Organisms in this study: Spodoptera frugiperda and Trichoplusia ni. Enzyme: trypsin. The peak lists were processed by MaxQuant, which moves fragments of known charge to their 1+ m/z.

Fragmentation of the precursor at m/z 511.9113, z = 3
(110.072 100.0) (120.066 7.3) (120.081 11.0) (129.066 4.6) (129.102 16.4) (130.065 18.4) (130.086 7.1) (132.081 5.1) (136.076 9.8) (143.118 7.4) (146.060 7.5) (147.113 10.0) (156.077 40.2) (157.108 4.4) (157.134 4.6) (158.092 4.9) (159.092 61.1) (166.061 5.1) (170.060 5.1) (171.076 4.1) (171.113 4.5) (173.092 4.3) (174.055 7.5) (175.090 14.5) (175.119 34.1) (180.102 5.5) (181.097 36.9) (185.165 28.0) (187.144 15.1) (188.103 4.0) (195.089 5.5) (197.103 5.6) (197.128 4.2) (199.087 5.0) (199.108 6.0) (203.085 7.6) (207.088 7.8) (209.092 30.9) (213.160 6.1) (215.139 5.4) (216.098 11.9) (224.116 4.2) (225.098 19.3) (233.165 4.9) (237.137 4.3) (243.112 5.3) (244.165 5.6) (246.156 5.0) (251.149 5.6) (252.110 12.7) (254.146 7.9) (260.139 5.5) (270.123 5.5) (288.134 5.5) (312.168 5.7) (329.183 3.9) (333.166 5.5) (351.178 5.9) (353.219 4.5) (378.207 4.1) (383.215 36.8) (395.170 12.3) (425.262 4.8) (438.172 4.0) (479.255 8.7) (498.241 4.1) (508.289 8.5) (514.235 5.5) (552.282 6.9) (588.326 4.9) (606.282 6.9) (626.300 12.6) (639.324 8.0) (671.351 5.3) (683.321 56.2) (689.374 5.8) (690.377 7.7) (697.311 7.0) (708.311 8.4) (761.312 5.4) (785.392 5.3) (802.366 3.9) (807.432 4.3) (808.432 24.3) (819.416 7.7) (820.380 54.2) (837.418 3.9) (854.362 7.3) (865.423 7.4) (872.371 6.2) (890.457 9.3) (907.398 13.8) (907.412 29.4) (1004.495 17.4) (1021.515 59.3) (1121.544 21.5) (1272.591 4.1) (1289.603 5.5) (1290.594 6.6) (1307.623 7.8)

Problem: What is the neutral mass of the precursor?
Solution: Neutral mass: 1532.712 Da; formula: (m/z − 1.00728) × 3.

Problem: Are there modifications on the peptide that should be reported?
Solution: No, nothing to report.

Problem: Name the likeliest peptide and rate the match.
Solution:
#1 EPWTLSHGGADHAR (confidence 0.99)

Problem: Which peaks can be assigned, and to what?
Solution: 110.072 (immonium H), 129.066 (internal GA), 157.108 (y1-H2O), 158.092 (y1-NH3), 159.092 (immonium W), 175.119 (y1), 187.144 (internal TL-CO), 195.089 (internal HG), 197.103 (internal SH-CO), 197.128 (internal TL-H2O), 199.108 (a2), 207.088 (internal SH-H2O), 209.092 (b2-H2O), 215.139 (internal TL), 225.098 (internal SH), 246.156 (y2), 252.110 (internal HGG), 260.139 (internal WT-CO), 270.123 (internal WT-H2O), 288.134 (internal WT), 383.215 (y3), 395.170 (b3-H2O), 498.241 (y4), 514.235 (b4), 626.300 (y6), 683.321 (y7), 802.366 (y8-H2O), 820.380 (y8), 907.412 (y9), 1121.544 (y11), 1289.603 (y12-H2O), 1290.594 (y12-NH3), 1307.623 (y12)

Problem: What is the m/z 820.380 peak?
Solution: m/z: 820.380 | Ion: y8 | Description: the last 8 residues (HGGADHAR), charge 1+

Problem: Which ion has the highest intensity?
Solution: The peak at m/z 110.072 is assigned to immonium H, which represents the immonium ion of histidine.

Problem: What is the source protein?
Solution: Electron transfer flavoprotein-ubiquinone oxidoreductase (LOC118271227, A0A9R0EM31, Spodoptera frugiperda), residues 471 to 484; it is shared, with other genes numbering 2.